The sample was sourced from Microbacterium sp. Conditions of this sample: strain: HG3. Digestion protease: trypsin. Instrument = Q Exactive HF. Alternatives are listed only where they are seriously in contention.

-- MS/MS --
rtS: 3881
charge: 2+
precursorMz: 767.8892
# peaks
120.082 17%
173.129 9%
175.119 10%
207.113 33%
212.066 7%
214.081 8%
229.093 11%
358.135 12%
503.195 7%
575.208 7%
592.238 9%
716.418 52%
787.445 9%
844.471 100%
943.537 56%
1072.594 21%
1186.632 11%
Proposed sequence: SFNNEVGAPVTMLR
ID confidence: high
Other contenders: none in contention
PTMs: none | Monoisotopic mass: 1533.7610 Da | Mass error: +1.9 ppm | Explained intensity: 92% | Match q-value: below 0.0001 | Order not fixed by the main ion series: S1-N3, P9-L13
Peak labels: imm(F) (120.082), y1 (175.119), a2 (207.113), int. NN (229.093), int. NNE (358.135), b5-17 (575.208), b5 (592.238), y6 (716.418), y7 (787.445), y8 (844.471), y9 (943.537), y10 (1072.594), y11 (1186.632)